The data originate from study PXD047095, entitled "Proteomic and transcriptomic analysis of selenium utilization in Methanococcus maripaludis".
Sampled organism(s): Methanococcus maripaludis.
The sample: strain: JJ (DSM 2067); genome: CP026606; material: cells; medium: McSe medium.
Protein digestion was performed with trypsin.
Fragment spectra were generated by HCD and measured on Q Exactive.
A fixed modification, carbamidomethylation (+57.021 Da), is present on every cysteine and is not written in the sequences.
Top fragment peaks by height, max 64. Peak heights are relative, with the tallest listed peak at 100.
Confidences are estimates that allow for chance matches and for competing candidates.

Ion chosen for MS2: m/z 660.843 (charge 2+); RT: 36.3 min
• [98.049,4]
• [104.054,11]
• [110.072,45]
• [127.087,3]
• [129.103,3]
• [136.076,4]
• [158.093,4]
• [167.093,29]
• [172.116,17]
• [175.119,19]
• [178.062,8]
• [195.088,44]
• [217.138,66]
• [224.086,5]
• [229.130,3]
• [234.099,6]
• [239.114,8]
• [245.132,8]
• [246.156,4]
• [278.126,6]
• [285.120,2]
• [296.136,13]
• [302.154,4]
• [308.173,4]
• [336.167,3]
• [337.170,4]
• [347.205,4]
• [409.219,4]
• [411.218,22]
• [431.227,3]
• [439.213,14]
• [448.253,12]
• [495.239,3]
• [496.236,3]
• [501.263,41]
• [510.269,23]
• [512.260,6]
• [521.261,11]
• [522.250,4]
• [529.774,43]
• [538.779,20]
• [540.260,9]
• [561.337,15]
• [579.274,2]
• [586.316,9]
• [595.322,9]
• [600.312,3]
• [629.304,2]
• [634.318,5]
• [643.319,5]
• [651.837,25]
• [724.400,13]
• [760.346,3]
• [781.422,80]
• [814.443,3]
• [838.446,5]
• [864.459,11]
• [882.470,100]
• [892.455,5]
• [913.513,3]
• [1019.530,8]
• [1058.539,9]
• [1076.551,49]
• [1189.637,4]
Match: MIGHTGYITTAR (99%)
Chemical formula: C57H93N17O17S
Backbone bonds with an ion: 11 of 11
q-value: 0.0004
Observed mass: 1319.671 Da
Order not fixed by the main ion series: none
Annotated peaks:
m/z 882.470: y8+
m/z 781.422: y7+
m/z 217.138: a2+
m/z 1076.551: y10+
m/z 110.072: imm H
m/z 195.088: internal-GH
m/z 529.774: y10-H2O++
m/z 501.263: y9-H2O++
m/z 167.093: internal-GH-CO
m/z 651.837: prec-H2O++
m/z 510.269: y9++
m/z 411.218: a4+
m/z 538.779: y10++
m/z 175.119: y1+
m/z 561.337: y5+
m/z 439.213: b4+
m/z 296.136: internal-GHT
m/z 724.400: y6+
m/z 448.253: y4+
m/z 104.054: imm M
m/z 864.459: y8-H2O+
m/z 595.322: y11++
m/z 540.260: b5+
m/z 1058.539: y10-H2O+
m/z 586.316: y11-H2O++
m/z 245.132: b2+
m/z 1019.530: y9+
m/z 239.114: internal-HT
m/z 278.126: internal-GHT-H2O
m/z 1189.637: y11+
m/z 522.250: b5-H2O+
m/z 246.156: y2+
m/z 308.173: internal-IGH
m/z 302.154: b3+
m/z 136.076: imm Y
m/z 347.205: y3+
m/z 158.093: y1-NH3+
m/z 409.219: internal-IGHT
m/z 760.346: b7+
m/z 229.130: y2-NH3+
m/z 431.227: y4-NH3+
m/z 579.274: b6-H2O+